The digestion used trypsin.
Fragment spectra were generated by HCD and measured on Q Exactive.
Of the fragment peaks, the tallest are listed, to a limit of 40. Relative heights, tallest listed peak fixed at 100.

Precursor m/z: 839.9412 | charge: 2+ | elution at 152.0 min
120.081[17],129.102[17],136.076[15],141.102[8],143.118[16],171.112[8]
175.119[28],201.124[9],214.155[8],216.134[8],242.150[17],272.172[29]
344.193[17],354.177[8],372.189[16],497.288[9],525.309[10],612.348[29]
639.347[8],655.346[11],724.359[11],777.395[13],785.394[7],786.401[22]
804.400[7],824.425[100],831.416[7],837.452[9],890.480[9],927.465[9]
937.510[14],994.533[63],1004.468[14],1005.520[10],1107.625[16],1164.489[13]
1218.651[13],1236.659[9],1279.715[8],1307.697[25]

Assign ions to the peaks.
143.12: int(VA-CO)
171.11: int(VA)
175.12: y1
272.17: y2
344.19: a5
354.18: b5-H2O
372.19: b5
612.35: y6
724.36: b9-H2O
824.43: y8
837.45: b10-H2O
937.51: y9
994.53: y10
1107.63: y11
1218.65: y12-H2O
1236.66: y12
1307.70: y13

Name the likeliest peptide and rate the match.
AGSGVAT(fo)LGLPDSPGVPR, 90%

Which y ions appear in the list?
y1, y2, y6, y8, y9, y10, y11, y12 and y13.

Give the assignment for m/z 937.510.
For m/z 937.510, the assignment is y9: the last 9 residues (LPDSPGVPR), charge 1+.

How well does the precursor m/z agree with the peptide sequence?
With a calculated m/z of 839.9416, the error comes to -0.4 ppm.